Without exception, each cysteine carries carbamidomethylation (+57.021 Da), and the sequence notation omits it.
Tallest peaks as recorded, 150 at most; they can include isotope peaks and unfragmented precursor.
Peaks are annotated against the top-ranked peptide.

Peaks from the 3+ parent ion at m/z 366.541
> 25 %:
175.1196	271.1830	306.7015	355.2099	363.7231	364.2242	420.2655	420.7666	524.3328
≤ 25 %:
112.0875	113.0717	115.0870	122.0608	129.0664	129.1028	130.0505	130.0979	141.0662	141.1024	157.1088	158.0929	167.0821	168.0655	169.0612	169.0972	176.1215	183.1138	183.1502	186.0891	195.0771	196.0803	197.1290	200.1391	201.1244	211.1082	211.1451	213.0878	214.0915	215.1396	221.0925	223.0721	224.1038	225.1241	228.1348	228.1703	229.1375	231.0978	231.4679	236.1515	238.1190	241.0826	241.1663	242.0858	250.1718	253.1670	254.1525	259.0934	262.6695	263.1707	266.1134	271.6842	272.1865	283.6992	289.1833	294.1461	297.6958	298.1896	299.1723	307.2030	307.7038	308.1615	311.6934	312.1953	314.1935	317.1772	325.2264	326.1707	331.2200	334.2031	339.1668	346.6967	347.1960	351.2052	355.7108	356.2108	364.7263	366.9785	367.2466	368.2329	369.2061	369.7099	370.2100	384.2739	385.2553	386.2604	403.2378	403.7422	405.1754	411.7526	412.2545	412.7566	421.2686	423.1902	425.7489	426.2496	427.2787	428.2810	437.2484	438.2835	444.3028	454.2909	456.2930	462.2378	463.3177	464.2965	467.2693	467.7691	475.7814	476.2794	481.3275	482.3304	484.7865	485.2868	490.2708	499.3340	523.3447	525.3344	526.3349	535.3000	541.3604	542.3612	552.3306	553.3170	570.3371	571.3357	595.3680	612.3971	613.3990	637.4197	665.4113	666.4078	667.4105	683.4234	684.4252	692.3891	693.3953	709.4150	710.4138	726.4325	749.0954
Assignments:
175.1196	y1
331.2200	y2
444.3028	y3
541.3604	y4
271.1830	y4^2
612.3971	y5
306.7015	y5^2
726.4325	y6
363.7231	y6^2
420.2655	y7^2
484.7865	y8^2
259.0934	b2
157.1088	y1-H2O
158.0929	y1-NH3
314.1935	y2-NH3
427.2787	y3-NH3
523.3447	y4-H2O
524.3328	y4-NH3
262.6695	y4-NH3^2
595.3680	y5-NH3
298.1896	y5-NH3^2
709.4150	y6-NH3
355.2099	y6-NH3^2
411.7526	y7-NH3^2
475.7814	y8-H2O^2
241.0826	b2-H2O
231.0978	a2
141.1024	internal-AP-CO
169.0972	internal-AP
183.1502	internal-PI-CO
186.0891	internal-NA
200.1391	internal-LN-CO
211.1451	internal-PI
228.1348	internal-LN
299.1723	internal-LNA
367.2466	internal-PIR
438.2835	internal-APIR
112.0875	imm R-NH3
176.1215	y1 M+1
229.1375	internal-LN M+1
242.0858	b2-H2O M+1
263.1707	y4-NH3^2 M+1
271.6842	y4^2 M+1
272.1865	y4^2 M+2
307.2030	y5^2 M+1
307.7038	y5^2 M+2
355.7108	y6-NH3^2 M+1
356.2108	y6-NH3^2 M+2
364.2242	y6^2 M+1
364.7263	y6^2 M+2
412.2545	y7-NH3^2 M+1
412.7566	y7-NH3^2 M+2
420.7666	y7^2 M+1
421.2686	y7^2 M+2
428.2810	y3-NH3 M+1
476.2794	y8-H2O^2 M+1
485.2868	y8^2 M+1
525.3344	y4-NH3 M+1
526.3349	y4-NH3 M+2
542.3612	y4 M+1
613.3990	y5 M+1
710.4138	y6-NH3 M+1
Peptide matches:
  EELNAPIRR (confident)
PTMs: none
Elemental formula: C46H80N16O15
Calculated monoisotopic mass: 1096.5989 Da
Explained intensity: 74%
Species: Homo sapiens
Neutral mass: 1096.601 Da

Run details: Sampled organism(s): Homo sapiens. The data were collected using HCD fragmentation.